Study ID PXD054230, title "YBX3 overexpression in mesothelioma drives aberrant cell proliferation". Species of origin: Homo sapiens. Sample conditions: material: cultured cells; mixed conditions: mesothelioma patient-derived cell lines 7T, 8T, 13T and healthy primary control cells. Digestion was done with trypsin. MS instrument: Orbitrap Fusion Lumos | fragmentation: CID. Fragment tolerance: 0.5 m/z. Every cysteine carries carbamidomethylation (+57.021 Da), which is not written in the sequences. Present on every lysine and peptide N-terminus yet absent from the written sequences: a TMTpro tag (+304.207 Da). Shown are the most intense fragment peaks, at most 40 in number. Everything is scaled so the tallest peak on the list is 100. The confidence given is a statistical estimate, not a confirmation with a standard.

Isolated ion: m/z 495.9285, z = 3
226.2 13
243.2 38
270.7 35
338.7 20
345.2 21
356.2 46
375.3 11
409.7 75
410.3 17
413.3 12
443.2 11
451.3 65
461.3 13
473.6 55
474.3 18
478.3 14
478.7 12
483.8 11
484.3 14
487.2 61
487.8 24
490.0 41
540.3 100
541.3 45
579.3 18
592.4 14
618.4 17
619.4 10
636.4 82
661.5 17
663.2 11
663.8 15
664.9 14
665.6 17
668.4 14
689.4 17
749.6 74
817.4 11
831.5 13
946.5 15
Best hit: GAAGGAEQPGPGGR (highly likely)
PTMs: only the fixed ones | Elemental formula: C55[13C]7H101N19[15N]2O21 | Calculated monoisotopic mass: 1484.7656 Da | Error: -1.3 ppm | Bond coverage: 5 of 13 | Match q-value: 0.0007 | Protein's organism: Homo sapiens
Matched peaks: 540.3 = y_6+ | 409.7 = b_7++ | 473.6 = b_8++ | 541.3 = y_6+ iso1 | 490.0 = prec-H2O+++ | 270.7 = y_6++ | 689.4 = b_6+ | 618.4 = b_5+ | 946.5 = b_8+ | 668.4 = y_7+ | 443.2 = y_5+